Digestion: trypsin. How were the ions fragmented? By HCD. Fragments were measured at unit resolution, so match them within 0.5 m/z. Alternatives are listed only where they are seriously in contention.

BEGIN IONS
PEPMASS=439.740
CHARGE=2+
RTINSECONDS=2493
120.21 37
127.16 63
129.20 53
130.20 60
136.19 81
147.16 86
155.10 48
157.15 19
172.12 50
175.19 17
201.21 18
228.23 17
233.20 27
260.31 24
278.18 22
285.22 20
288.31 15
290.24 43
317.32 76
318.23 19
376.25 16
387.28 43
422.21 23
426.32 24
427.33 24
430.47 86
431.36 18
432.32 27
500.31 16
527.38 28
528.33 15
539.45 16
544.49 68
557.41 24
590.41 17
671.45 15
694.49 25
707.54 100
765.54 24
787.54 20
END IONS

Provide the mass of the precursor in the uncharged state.
877.465 Da, i.e. (m/z − 1.00728) × 2.

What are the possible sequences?
1) GNYNLGIK (0.99)

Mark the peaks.
707.54 -> y6, 147.16 -> y1, 430.47 -> y4, 136.19 -> imm Y, 317.32 -> y3, 544.49 -> y5, 130.20 -> y1-NH3, 129.20 -> y1-H2O, 172.12 -> b2, 155.10 -> b2-NH3, 527.38 -> y5-NH3, 432.32 -> b4-NH3, 260.31 -> y2, 431.36 -> y4 isotope

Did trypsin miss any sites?
No site was missed.

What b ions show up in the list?
b2.